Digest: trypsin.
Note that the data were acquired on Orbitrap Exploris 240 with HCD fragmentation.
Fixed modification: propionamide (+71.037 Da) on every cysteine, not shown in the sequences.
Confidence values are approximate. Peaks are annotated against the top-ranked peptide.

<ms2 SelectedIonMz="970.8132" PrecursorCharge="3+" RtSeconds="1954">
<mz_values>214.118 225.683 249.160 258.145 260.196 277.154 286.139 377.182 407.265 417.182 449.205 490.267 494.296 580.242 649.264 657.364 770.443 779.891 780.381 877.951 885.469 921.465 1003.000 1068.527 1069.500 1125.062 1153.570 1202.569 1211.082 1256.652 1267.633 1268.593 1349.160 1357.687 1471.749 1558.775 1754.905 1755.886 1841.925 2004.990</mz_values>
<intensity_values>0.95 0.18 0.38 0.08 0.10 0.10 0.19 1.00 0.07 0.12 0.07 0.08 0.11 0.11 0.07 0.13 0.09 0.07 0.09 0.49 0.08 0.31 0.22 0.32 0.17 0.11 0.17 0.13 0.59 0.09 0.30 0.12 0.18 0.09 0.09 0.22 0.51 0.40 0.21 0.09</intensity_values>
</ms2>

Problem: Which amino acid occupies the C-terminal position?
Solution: That is lysine (K).

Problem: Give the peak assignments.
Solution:
- y2, 260.20
- y3, 407.27
- y4, 494.30
- y5, 657.36
- y6, 770.44
- y7, 885.47
- y10, 1256.65
- y11, 1357.69
- y12, 1471.75
- y13, 1558.78
- y13++, 779.89
- y15, 1754.91
- y15++, 877.95
- y16, 1841.93
- y16++, 921.47
- y17, 2004.99
- y17++, 1003.00
- y18++, 1068.53
- y19++, 1125.06
- y20++, 1153.57
- y21++, 1211.08
- y22++, 1267.63
- y23++, 1349.16
- b2, 214.12
- b3, 377.18
- b4, 490.27
- b9, 1069.50
- y21-NH3++, 1202.57
- int(YI-CO), 249.16
- int(EK), 258.15
- int(YI), 277.15
- int(IN[Deamidated]G), 286.14
- int(N[Deamidated]GIM), 417.18
- int(YIN[Deamidated]G), 449.21

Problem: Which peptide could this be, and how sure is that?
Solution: NVYIN[Deamidated]GIMYSPVSNTNEKDIYSFLK (secure, 99%)

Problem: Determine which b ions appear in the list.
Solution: b2, b3, b4 and b9.

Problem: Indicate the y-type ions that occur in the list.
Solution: y2, y3, y4, y5, y6, y7, y10, y11, y12, y13, y15, y16, y17, y18, y19, y20, y21, y22 and y23.

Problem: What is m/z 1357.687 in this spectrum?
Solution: m/z 1357.687 is identified as y11, representing the last 11 residues (TNEKDIYSFLK), charge 1+.